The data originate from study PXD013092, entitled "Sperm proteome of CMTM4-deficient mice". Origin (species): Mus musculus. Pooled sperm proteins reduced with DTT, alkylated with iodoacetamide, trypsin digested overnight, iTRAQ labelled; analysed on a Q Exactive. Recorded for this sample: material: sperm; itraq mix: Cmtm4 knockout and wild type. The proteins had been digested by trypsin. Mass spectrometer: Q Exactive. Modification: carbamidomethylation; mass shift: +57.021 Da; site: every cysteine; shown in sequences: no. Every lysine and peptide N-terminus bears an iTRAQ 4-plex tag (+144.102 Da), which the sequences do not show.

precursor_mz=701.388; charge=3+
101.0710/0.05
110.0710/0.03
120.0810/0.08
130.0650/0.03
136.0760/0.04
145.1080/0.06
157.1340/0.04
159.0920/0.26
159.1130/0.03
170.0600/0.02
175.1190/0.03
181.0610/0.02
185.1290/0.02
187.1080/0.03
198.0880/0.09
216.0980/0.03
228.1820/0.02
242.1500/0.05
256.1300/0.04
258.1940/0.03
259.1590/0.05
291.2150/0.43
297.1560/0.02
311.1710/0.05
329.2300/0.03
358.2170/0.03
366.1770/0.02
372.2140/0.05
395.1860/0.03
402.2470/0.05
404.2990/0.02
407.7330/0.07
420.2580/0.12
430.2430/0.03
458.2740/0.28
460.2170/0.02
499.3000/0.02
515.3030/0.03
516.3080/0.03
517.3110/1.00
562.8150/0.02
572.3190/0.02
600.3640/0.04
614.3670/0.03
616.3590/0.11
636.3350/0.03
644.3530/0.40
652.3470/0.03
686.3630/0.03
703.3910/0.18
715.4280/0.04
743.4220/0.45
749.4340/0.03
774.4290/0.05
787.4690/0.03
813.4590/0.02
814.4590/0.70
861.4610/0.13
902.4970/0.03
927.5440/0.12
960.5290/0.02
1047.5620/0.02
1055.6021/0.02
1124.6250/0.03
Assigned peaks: 291.22 = y1, 420.26 = y2, 517.31 = y3, 259.16 = y3 2+, 703.39 = y4, 774.43 = y5, 861.46 = y6, 960.53 = y7, 1047.56 = y8, 258.19 = b1, 329.23 = b2, 458.27 = b3, 644.35 = b4, 743.42 = b5, 814.46 = b6, 927.54 = b7, 1055.60 = b8, 402.25 = y2-H2O, 499.30 = y3-H2O, 686.36 = y4-NH3, 1124.63 = b9-H2O, 616.36 = a4, 715.43 = a5, 157.13 = internal-AI-CO, 159.11 = internal-SV-CO, 185.13 = internal-AI, 187.11 = internal-SV, 198.09 = internal-QS-H2O, 216.10 = internal-QS, 242.15 = internal-IQ, 101.07 = Q immonium, 159.09 = W immonium, 145.11 = tag ion
Best match: LAEWVAIQSVSAWPEK [near certain]
Share of listed intensity explained: 83%; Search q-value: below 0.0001; Protein: Cytosolic non-specific dipeptidase (Cndp2, Q9D1A2); Residues: 22-37; Protein's organism: Mus musculus; Order not fixed by the main ion series: none